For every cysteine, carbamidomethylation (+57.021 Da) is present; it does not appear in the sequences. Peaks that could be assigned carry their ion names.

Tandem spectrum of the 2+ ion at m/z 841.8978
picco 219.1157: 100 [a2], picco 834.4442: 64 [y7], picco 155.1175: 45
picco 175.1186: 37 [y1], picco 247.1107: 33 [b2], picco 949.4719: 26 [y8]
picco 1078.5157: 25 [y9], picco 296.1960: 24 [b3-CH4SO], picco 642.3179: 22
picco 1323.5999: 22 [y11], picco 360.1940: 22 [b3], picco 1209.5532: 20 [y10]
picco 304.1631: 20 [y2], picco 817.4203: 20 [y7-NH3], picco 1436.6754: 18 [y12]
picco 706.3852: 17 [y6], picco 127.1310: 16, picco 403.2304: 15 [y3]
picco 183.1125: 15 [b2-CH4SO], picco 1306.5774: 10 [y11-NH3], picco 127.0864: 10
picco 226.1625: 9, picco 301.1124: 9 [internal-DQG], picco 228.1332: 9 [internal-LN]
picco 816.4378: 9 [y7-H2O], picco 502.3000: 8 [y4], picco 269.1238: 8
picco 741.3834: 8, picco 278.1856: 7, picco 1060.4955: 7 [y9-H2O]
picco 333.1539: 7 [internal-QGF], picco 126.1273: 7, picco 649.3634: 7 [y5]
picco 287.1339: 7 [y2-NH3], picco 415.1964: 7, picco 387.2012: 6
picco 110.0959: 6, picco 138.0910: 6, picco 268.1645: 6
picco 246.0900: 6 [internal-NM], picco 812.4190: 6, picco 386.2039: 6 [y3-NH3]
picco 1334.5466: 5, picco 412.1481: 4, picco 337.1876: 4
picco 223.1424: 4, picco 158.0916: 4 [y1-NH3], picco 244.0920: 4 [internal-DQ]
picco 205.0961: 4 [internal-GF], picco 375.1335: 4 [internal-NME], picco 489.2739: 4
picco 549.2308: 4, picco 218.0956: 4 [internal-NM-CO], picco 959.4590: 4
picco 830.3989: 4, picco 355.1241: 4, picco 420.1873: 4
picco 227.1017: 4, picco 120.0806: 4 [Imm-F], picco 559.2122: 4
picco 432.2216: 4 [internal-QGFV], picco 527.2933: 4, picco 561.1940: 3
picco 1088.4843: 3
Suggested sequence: M[Oxidation]VLNMEDQGFVVER [0.99]
Modifications: oxidation on M1; Precursor mass error: +0.4 ppm; Explained intensity: 72%; Measured neutral mass: 1681.781 Da; Stretches of unproven order: M1-V2

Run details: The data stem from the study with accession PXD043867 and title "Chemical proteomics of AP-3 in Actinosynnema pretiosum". Derived from Actinosynnema pretiosum. Cleaved with trypsin. MS/MS on Orbitrap Fusion Lumos, fragmentation by HCD.